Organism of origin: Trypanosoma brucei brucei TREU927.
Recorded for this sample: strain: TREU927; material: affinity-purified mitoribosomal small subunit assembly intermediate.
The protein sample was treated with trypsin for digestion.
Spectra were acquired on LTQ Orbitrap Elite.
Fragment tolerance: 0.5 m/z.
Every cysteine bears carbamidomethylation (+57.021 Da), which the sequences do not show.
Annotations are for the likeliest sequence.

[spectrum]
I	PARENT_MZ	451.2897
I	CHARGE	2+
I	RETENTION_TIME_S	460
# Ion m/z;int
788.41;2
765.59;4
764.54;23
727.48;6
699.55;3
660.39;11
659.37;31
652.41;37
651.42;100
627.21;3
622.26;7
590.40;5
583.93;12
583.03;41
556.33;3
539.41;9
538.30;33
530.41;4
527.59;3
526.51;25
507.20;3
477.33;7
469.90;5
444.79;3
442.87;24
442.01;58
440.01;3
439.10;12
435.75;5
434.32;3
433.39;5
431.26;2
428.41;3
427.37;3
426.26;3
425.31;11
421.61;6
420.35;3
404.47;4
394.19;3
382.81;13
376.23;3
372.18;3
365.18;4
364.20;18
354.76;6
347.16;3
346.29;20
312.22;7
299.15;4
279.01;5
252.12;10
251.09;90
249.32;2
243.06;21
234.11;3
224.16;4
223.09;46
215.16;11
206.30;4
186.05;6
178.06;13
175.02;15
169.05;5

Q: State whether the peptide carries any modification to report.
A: None to report.

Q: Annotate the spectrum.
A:
y1 +R	175.02
y2 +H	312.22
y3 +L	425.31
y4 +L	538.30
y5 +I	651.42
y6 +L	764.54
y6^2	382.81
b2 +HL	251.09
b3 +I	364.20
b4 +L	477.33
b5 +L	590.40
b6 +H	727.48
b3-H2O	346.29
a2	223.09
p-H2O^2	442.01
b3+i	365.18
y3+i	426.26
y4+i	539.41
y5+i	652.41
y6+i	765.59

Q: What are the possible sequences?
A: HLILLHR
Chance of being right: 0.99
Runners-up: none close

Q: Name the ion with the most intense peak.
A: The ion y5 gives the peak at m/z 651.42; it corresponds to the last 5 residues (ILLHR), charge 1+.